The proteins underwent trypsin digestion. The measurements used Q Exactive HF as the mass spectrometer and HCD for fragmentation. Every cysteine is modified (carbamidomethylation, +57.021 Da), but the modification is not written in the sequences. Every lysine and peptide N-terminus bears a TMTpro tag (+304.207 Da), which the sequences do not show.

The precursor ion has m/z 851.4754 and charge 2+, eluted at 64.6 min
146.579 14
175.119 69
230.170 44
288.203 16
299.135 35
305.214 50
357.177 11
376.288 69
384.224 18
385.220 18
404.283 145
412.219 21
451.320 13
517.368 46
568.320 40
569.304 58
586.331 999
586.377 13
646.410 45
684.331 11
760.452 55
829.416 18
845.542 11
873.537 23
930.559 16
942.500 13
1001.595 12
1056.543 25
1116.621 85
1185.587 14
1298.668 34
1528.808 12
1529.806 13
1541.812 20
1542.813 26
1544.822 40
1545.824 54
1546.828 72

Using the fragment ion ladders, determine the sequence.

Precursor: m/z 851.4754; charge: 2+; neutral mass: 1700.936 Da.

y fragments, read from the C-terminus, starting with one water and one proton (19.018):
y1 175.119: +156.101 = R
y2 288.203: +113.084 = L/I
y ion 586.331: +298.128 = a gap (residues unknown)
y ion 829.416: +243.085 = a gap (could be D + Q, or E + N, or G + W, in either order)
y ion 942.500: +113.084 = L/I
y ion 1056.543: +114.043 = N
y ion 1185.587: +129.044 = E
y ion 1298.668: +113.081 = L/I
Last y ion to whole peptide (MH+): 403.28 = V with the terminal +304.21

b ladder as read from the N-terminus, with a proton (1.007) as the base:
b1 404.283: +403.276 = V with the terminal +304.21
b2 517.368: +113.085 = L/I
b3 646.410: +129.042 = E
b4 760.452: +114.042 = N
b5 873.537: +113.085 = L/I
b6 930.559: +57.022 = G
b7 1001.595: +71.036 = A
b8 1116.621: +115.026 = D

These steps get as far as VLENLGAD<gap 298.128>LR, leaving the gaps open. Read L as L or I.

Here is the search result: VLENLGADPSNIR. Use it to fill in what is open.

298.128 = PSN (calculated 298.128)
Peptide mass: 1700.938 Da (calculated).

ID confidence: 99%
Labelled peaks: 175.119 y_1, 288.203 y_2, 586.331 y_5, 829.416 y_8, 942.500 y_9, 1056.543 y_10, 1185.587 y_11, 1298.668 y_12, 404.283 b_1, 517.368 b_2, 646.410 b_3, 760.452 b_4, 873.537 b_5, 930.559 b_6, 1001.595 b_7, 1116.621 b_8, 385.220 y_3-NH3, 568.320 y_5-H2O, 569.304 y_5-NH3, 684.331 y_6-NH3, 376.288 a_1, 845.542 a_5, 299.135 int(PSN), 357.177 int(LEN), 412.219 int(PSNI), 305.214 tag ion